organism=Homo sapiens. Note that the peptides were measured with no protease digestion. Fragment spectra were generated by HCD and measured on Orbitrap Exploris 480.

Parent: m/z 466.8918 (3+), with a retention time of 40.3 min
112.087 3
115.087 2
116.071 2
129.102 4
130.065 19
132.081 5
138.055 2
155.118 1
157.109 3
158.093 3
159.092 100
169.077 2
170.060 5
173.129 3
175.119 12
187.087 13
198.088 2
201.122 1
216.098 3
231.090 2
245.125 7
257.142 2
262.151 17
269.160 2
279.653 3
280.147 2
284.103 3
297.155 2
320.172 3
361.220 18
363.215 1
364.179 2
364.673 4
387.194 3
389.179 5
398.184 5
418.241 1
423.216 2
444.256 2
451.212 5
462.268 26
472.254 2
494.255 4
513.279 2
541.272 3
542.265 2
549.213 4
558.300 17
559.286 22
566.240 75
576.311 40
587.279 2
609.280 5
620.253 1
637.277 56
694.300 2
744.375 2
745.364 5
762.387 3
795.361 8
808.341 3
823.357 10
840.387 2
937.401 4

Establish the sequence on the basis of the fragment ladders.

Precursor (3+) at m/z 466.8918: neutral mass 1397.654 Da.

Stepping through the y ions from the C-terminus, beginning from water plus a proton (19.018):
y1 175.119: +156.101 = R
y2 262.151: +87.032 = S
y3 361.220: +99.069 = V
y4 462.268: +101.048 = T
y5 576.311: +114.043 = N
y6 762.387: +186.076 = W
The last y ion falls 636.27 short of MH+, which corresponds to a stretch that the mass alone does not identify

b-ion series, N-terminus onward, starting at 1.007 (a proton):
b2 320.172: +319.165 = tentatively R + Y, order unknown
b3 451.212: +131.040 = M
b4 566.240: +115.028 = D
b5 637.277: +71.037 = A
b6 823.357: +186.080 = W
b7 937.401: +114.044 = N

Putting the steps together: (319.165 Da)MDAWNTVSR. This is not a full sequence.

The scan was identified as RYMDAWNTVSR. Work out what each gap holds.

Gap 319.165 -> RY (319.164)
Calculated mass 1397.651 Da; observed 1397.654 Da.

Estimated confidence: 0.99
Fragment assignments: immonium R-NH3 (112.09) | y1-H2O+ (157.11) | y1-NH3+ (158.09) | immonium W (159.09) | internal-TV-CO (173.13) | y1+ (175.12) | internal-NT-H2O (198.09) | internal-TV (201.12) | internal-NT (216.10) | y2-NH3+ (245.13) | y2+ (262.15) | y5-H2O++ (279.65) | y5-NH3++ (280.15) | b2+ (320.17) | y3+ (361.22) | a3+ (423.22) | y4-H2O+ (444.26) | b3+ (451.21) | y4+ (462.27) | b4-NH3+ (549.21) | y5-H2O+ (558.30) | y5-NH3+ (559.29) | b4+ (566.24) | y5+ (576.31) | a5+ (609.28) | b5-NH3+ (620.25) | b5+ (637.28) | y6-H2O+ (744.38) | y6-NH3+ (745.36) | y6+ (762.39) | a6+ (795.36) | b6+ (823.36) | b7+ (937.40)